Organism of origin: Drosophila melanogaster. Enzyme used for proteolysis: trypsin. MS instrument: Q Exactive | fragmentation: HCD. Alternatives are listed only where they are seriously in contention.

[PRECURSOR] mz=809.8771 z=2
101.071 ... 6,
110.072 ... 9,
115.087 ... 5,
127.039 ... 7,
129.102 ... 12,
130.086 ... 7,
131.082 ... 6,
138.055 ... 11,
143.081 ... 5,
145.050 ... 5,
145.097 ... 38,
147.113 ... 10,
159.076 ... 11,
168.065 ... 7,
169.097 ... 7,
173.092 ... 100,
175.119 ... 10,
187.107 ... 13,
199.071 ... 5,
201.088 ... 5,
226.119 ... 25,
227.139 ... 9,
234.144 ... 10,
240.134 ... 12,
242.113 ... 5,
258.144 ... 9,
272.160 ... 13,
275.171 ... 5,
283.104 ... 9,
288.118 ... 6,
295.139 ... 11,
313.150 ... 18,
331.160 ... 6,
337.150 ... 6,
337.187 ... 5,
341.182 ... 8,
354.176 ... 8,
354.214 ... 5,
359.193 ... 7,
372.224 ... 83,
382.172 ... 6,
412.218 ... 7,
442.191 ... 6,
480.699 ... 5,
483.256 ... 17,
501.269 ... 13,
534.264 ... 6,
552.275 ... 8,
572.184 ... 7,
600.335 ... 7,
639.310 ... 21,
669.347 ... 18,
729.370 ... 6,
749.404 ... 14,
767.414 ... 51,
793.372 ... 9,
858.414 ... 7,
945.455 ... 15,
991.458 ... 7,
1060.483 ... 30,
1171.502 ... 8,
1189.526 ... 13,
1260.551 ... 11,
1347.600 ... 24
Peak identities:
* 147.113 = y_1
* 275.171 = y_2
* 372.224 = y_3
* 501.269 = y_4
* 600.335 = y_5
* 729.370 = y_6
* 858.414 = y_7
* 945.455 = y_8
* 1060.483 = y_9
* 1189.526 = y_10
* 1260.551 = y_11
* 1347.600 = y_12
* 173.092 = b_2
* 272.160 = b_3
* 359.193 = b_4
* 129.102 = y_1-H2O
* 130.086 = y_1-NH3
* 258.144 = y_2-NH3
* 354.214 = y_3-H2O
* 483.256 = y_4-H2O
* 1171.502 = y_10-H2O
* 341.182 = b_4-H2O
* 412.218 = b_5-H2O
* 145.097 = a_2
* 131.082 = int(SA-CO)
* 159.076 = int(SA)
* 169.097 = int(VS-H2O)
* 187.107 = int(VS)
* 201.088 = int(AE)
* 226.119 = int(PQ)
* 288.118 = int(SAE)
* 101.071 = immonium Q
Best match: TAVSAEN[+0.9840]SEEVEPQK (0.99)
PTMs: deamidation on N7
Elemental formula: C66H107N17O30
Calculated mass: 1617.7370 Da
Explained intensity: 62%
Backbone bonds with an ion: 13 of 14
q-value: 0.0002
Protein match: Recombination repair protein 1 (Rrp1, P27864)
Position in protein: 57-71